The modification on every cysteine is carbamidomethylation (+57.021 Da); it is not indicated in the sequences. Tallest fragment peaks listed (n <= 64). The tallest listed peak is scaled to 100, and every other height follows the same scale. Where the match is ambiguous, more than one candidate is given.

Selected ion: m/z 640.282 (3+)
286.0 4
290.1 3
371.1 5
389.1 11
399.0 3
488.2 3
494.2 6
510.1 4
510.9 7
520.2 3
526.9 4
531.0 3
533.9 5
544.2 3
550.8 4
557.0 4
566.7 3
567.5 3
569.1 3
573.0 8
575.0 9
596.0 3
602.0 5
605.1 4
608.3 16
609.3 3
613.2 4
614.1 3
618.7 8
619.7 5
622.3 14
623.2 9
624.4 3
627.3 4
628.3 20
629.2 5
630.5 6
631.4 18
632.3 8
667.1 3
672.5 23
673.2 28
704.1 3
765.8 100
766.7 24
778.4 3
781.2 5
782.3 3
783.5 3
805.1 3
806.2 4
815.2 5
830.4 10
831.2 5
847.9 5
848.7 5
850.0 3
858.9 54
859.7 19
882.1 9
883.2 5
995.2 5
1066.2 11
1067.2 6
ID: DSGEWEDIDIEKPDDR, probability 0.99
Matched intensity: 44%; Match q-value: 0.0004; Protein's organism: Ceratopteris richardii
Fragment matches: [(290.1, "y2"), (389.1, "b4"), (494.2, "y8(2+)"), (550.8, "y9(2+)"), (573.0, "y14(3+)"), (575.0, "b5"), (608.3, "y10(2+)"), (673.2, "y11(2+)"), (704.1, "b6"), (765.8, "y12(2+)"), (830.4, "y13(2+)"), (858.9, "y14(2+)")]

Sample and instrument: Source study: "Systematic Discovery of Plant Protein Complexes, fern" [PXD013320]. Sampled organism(s): Ceratopteris richardii. The sample: run type: fraction series; material: frond extract; extract: native extract, size exclusion chromatography. The protein sample was treated with trypsin for digestion. Instrument used: Orbitrap Fusion. Expect fragment mass errors of up to 0.5 m/z.